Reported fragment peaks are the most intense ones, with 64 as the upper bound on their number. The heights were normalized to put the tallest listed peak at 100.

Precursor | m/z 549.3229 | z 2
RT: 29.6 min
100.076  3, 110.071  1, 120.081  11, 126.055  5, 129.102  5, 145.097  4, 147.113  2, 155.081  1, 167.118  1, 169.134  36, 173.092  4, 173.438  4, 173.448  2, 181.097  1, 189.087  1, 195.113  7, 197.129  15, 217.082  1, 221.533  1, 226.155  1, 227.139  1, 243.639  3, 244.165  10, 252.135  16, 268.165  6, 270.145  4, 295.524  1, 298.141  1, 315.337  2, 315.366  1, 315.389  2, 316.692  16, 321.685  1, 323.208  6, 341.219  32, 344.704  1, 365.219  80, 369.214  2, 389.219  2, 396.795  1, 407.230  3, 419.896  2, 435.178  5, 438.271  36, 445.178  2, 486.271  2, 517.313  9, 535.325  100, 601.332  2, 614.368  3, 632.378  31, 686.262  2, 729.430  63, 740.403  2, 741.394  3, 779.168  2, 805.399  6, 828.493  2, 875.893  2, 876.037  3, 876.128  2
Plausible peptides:
- ATPVPPPPPPK (0.99)
Modifications: none
Elemental formula: C53H84N12O13
Precursor error: +2.9 ppm
Matched intensity: 84%
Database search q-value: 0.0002
Organism: Homo sapiens
Annotated peaks:
147.113: y1
244.165: y2
341.219: y3
438.271: y4
535.325: y5
268.165: y5²⁺
632.378: y6
316.692: y6²⁺
729.430: y7
365.219: y7²⁺
828.493: y8
173.092: b2
270.145: b3
369.214: b4
129.102: y1-H2O
226.155: y2-H2O
227.139: y2-NH3
323.208: y3-H2O
155.081: b2-H2O
252.135: b3-H2O
145.097: a2
167.118: internal PP-CO
169.134: internal PV-CO
195.113: internal PP
197.129: internal PV
389.219: internal PPPP
486.271: internal PPPPP

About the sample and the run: The biological material was derived from Homo sapiens. Note that the peptides were measured with no protease digestion. MS used: Orbitrap Fusion.